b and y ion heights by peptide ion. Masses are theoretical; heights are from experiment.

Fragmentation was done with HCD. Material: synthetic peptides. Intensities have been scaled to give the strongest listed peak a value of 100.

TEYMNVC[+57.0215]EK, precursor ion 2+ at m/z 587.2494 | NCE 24
147.113 4 y1
231.098 62 b2
276.155 3 y2
390.673 1 y6++
394.161 14 b3
436.186 11 y3
472.204 15 y7++
525.201 2 b4
535.254 6 y4
536.726 1 y8++
649.297 23 y5
738.313 2 b6
780.338 30 y6
943.401 100 y7
1072.444 2 y8

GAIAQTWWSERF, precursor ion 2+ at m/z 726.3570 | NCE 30
129.066 4 b2
242.150 78 b3
313.187 37 b4
322.187 18 y2
441.246 4 b5
451.230 10 y3
538.262 54 y4
542.293 8 b6
662.328 4 y10++
724.341 77 y5
910.421 82 y6
1011.468 100 y7
1139.527 64 y8
1210.564 67 y9
1323.648 4 y10

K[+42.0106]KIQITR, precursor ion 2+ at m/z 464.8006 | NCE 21
175.119 20 y1
276.167 6 y2
299.208 48 b2
379.748 5 y6++
389.251 12 y3
412.292 19 b3
517.309 44 y4
540.350 5 b4
630.393 100 y5
754.482 5 b6
758.488 11 y6

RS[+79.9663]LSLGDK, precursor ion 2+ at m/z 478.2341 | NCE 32
147.113 100 y1
262.140 48 y2
262.615 1 b4++
319.161 64 y3
324.107 18 b2
432.245 19 y4
437.191 2 b3
519.277 12 y5
524.223 14 b4
632.361 14 y6
637.307 5 b5
809.355 28 b7